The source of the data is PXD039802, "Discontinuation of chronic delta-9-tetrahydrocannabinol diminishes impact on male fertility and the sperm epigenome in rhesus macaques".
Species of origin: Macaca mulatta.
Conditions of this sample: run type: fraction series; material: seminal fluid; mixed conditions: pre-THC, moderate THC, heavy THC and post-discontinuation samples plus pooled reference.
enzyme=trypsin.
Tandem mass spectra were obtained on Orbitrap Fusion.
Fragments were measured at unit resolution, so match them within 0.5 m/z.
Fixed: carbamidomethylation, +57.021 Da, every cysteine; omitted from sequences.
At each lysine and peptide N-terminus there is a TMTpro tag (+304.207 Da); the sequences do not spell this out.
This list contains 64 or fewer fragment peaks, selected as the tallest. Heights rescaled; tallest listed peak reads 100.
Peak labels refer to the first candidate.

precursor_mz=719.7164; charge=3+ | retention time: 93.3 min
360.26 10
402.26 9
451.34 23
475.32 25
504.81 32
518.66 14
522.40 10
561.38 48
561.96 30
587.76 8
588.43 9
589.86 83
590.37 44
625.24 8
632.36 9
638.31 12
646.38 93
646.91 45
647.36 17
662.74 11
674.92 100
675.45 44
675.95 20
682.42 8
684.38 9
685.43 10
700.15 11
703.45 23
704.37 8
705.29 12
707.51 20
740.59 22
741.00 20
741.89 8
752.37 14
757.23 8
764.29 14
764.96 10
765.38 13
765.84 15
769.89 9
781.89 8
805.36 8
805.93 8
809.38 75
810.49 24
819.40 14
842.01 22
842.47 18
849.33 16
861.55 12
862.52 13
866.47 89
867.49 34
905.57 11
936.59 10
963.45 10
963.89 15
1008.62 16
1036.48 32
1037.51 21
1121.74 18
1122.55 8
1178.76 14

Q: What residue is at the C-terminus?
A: Arginine (R).

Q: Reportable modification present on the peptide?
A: The answer is no.

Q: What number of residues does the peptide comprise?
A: Its length is 19 residues.

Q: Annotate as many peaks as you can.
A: 360.26 [y4]; 475.32 [y5]; 504.81 [b7²⁺]; 561.38 [b8²⁺]; 588.43 [b3]; 589.86 [b9²⁺]; 638.31 [y6]; 646.38 [b10²⁺]; 674.92 [b11²⁺]; 703.45 [b12²⁺]; 752.37 [y7]; 757.23 [y15²⁺]; 809.38 [y8]; 810.49 [y8 isotope]; 842.01 [y17²⁺ or b14²⁺]; 861.55 [b6]; 866.47 [y9]; 867.49 [y9 isotope]; 963.89 [b17²⁺]; 1008.62 [b7]; 1036.48 [y11]; 1037.51 [y11 isotope]; 1121.74 [b8]; 1122.55 [b8 isotope]; 1178.76 [b9]

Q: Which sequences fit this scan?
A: AVIGSEFIGIGGNYDGAGR, probability 99%

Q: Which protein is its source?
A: Dipeptidase 3 (DPEP3, F7G4B9), residues 372 to 390; the same sequence is also encoded elsewhere (other genes: 1).

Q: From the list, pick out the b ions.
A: b3, b6, b7, b8, b9, b10, b11, b12 and b17.

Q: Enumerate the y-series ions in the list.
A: y4, y5, y6, y7, y8, y9, y11 and y15.

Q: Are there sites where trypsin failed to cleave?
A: It has none.